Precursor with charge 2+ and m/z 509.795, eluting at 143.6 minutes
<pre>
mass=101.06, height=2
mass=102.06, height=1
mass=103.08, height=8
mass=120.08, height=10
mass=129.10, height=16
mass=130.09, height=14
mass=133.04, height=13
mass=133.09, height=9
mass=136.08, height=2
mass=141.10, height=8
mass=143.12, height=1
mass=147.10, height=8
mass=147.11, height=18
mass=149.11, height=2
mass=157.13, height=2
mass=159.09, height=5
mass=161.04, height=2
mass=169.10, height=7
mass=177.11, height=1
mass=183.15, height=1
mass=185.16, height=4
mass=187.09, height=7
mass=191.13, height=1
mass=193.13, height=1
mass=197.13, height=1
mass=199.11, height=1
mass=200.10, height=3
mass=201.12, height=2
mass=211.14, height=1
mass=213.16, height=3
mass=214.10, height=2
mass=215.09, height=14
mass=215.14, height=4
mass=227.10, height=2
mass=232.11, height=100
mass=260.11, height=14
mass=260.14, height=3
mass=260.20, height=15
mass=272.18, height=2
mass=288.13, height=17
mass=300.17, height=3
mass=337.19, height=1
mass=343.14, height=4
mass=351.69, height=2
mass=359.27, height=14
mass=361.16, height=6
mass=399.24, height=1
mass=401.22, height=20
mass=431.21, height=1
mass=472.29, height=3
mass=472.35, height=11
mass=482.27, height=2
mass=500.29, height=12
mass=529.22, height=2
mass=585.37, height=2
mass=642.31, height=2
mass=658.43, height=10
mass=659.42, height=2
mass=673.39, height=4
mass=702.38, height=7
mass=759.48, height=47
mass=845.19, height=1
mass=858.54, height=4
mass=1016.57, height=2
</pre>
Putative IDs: {"C[+57.0215]VTWIVLK": 0.90}
Matched intensity: 74%; From protein: Carbonic anhydrase 2 (CA2, P00918); Neutral mass: 1017.575 Da; Order not fixed by the main ion series: none
Annotation: 129.10: y1-H2O | 130.09: y1-NH3 | 133.04: a1 | 147.11: y1 | 159.09: imm(W) | 185.16: int. IV-CO | 201.12: int. VT | 213.16: int. IV | 232.11: a2 | 260.11: b2 | 260.14: int. TW-CO | 260.20: y2 | 272.18: int. WI-CO | 288.13: int. TW | 300.17: int. WI | 343.14: b3-H2O | 359.27: y3 | 361.16: b3 | 399.24: int. WIV | 401.22: int. TWI | 472.35: y4 | 500.29: int. VTWI | 529.22: b4-H2O | 642.31: b5-H2O | 658.43: y5 | 759.48: y6 | 858.54: y7

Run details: Sample organism: Homo sapiens. The sample: method: Q Exactive, LC-MS/MS. Fragmentation | HCD.